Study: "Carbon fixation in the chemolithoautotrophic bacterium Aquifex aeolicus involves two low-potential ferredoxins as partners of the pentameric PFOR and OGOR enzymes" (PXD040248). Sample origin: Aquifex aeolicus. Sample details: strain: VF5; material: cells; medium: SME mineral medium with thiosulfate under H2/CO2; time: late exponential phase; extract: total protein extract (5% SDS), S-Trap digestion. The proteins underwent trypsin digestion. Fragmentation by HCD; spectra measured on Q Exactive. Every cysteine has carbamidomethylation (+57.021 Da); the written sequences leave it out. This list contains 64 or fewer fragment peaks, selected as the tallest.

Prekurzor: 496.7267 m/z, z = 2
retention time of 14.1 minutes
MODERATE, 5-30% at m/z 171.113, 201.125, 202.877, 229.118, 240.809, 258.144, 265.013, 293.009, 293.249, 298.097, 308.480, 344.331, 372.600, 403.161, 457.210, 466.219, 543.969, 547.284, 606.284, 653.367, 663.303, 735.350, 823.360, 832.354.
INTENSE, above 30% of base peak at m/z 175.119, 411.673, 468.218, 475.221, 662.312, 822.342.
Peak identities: 175.119 = y1, 547.284 = y4, 662.312 = y5, 822.342 = y6, 411.673 = y6^2+, 468.218 = y7^2+, 171.113 = b2, 403.161 = y6-NH3^2+, 258.144 = internal EK
Top hit: GLCDEKDR, almost certain
Mods: only the fixed ones | Calculated mass: 991.4393 Da | Precursor error: -0.5 ppm | Intensity explained: 47% | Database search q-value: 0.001 | Protein match: Large ribosomal subunit protein uL15 (rplO, O67561) | Neutral mass: 991.439 Da